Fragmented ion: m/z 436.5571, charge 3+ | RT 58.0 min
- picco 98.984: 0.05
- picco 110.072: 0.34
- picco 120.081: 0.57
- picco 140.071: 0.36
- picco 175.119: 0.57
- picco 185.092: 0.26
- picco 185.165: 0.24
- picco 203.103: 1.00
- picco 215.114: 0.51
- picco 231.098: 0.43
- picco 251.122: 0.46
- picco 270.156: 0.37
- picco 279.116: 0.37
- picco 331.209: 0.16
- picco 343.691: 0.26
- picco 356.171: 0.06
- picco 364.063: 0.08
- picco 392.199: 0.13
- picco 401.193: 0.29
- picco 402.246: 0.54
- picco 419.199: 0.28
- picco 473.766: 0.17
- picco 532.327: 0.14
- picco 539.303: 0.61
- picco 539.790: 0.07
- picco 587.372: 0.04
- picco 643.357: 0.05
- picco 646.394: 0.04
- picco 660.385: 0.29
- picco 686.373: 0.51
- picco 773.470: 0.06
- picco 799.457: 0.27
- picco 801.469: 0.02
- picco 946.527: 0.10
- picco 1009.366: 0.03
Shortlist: {"TEMFLFHAVGR": 0.99}
Modifications: none
Elemental formula: C60H90N16O15S
Monoisotopic mass: 1306.6492 Da
Mass error: +0.2 ppm
Backbone bonds with an ion: 8 of 10
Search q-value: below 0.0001
Species: Mus musculus
Order not fixed by the main ion series: T1-E2, V9-G10
Interpreted peaks:
* 110.072 = immonium H
* 120.081 = immonium F
* 175.119 = y1
* 203.103 = a2
* 215.114 = y2-NH3
* 231.098 = b2
* 251.122 = int MF-CO
* 270.156 = y5++
* 279.116 = int MF
* 331.209 = y3
* 343.691 = y6++
* 356.171 = int FHA
* 392.199 = int MFL
* 402.246 = y4
* 473.766 = y8++
* 539.303 = y5
* 686.373 = y6
* 799.457 = y7
* 946.527 = y8

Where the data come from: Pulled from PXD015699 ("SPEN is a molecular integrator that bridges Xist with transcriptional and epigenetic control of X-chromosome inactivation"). The biological source of the sample is Mus musculus. Conditions of this sample: material: nuclear extract; extract: GFP-trap immunoprecipitate. Proteolysis was carried out with trypsin. These are HCD spectra acquired on Q Exactive HF-X.